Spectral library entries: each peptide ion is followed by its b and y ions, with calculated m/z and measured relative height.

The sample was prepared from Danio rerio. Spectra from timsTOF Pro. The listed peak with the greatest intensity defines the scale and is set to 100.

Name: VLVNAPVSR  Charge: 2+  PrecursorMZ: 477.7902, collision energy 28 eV
855.505, 11 y8
742.421, 73 y7
643.352, 100 y6
529.309, 52 y5
458.272, 92 y4
426.271, 16 b4
361.219, 43 y3
262.151, 4 y2
213.160, 22 b2

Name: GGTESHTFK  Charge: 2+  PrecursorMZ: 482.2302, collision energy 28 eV
849.410, 80 y7
748.362, 93 y6
619.320, 100 y5
569.231, 70 b6
532.288, 77 y4
294.181, 40 y2

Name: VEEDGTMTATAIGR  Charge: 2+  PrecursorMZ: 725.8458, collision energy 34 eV
1222.573, 28 y12
1093.531, 18 y11
1035.430, 16 b10
978.504, 43 y10
934.382, 7 b9
921.482, 15 y9
863.345, 55 b8
820.435, 60 y8
762.297, 19 b7
689.394, 55 y7
631.257, 41 b6
588.346, 52 y6
530.209, 34 b5
517.309, 100 y5
473.188, 44 b4
416.262, 58 y4
358.161, 44 b3
345.224, 73 y3
232.140, 88 y2
229.118, 63 b2

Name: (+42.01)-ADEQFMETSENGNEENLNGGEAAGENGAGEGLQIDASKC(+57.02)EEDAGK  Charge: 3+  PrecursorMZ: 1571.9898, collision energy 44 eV
1695.735, 34 y34²⁺
1610.203, 43 y32²⁺
1563.732, 70 y14
1481.160, 75 y30²⁺
1367.596, 32 y28²⁺
1310.575, 91 y27²⁺
1209.505, 18 y11
1153.514, 48 y23²⁺
1117.995, 73 y22²⁺
1089.484, 36 y21²⁺
1081.414, 38 b9
1024.963, 89 y20²⁺
994.382, 100 b8
903.912, 82 y17²⁺
893.335, 75 b7
810.880, 75 y15²⁺
808.314, 36 y7
764.292, 39 b6
725.828, 71 y13²⁺
633.251, 20 b5
605.256, 20 y11²⁺
519.241, 96 y5
486.183, 100 b4
390.198, 18 y4
358.124, 61 b3
275.171, 18 y3